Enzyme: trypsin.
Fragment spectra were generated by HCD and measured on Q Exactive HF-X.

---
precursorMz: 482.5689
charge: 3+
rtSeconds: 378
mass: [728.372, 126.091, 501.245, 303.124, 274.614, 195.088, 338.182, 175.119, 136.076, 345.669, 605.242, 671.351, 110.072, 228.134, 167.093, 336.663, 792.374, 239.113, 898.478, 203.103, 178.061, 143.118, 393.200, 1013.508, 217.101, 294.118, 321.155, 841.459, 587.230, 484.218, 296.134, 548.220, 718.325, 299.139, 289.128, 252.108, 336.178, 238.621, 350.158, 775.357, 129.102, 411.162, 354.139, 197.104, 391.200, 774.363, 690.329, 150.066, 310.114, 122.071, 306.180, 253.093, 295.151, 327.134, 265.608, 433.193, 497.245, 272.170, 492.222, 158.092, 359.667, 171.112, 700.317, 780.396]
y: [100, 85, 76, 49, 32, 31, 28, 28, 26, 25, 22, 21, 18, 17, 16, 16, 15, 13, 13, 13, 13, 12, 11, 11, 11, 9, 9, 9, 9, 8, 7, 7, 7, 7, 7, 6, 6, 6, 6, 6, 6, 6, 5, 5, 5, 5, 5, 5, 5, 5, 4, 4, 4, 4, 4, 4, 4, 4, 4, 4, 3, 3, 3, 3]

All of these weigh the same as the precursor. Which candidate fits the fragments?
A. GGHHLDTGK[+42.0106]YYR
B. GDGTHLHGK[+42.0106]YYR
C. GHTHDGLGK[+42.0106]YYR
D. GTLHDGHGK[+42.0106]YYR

Answer: C
Counting the matched b and y ions gives 11 for A, 9 for B, 19 for C and 9 for D.

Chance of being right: 99%
Fragment annotation: y5 (728.372), imm(K(ac)-NH3) (126.091), y3 (501.245), b6++ (303.124), b5++ (274.614), b2 (195.088), y2 (338.182), y1 (175.119), imm(Y) (136.076), b6 (605.242), y4 (671.351), imm(H) (110.072), int GK[+42.0106] (228.134), a2 (167.093), int HT (239.113), y7 (898.478), imm(K(ac)) (143.118), y8 (1013.508), b4++ (217.101), b6-H2O++ (294.118), y2-NH3 (321.155), y6 (841.459), b6-H2O (587.230), y3-NH3 (484.218), b3 (296.134), b5 (548.220), b7 (718.325), int YY-CO (299.139), y4++ (336.178), int THDG (411.162), int THD (354.139), int GK[+42.0106]Y (391.200), a7 (690.329), int HDG (310.114), int HD (253.093), int YY (327.134), b5-H2O++ (265.608), b4 (433.193), y1-NH3 (158.092), b7++ (359.667), int GL (171.112), b7-H2O (700.317)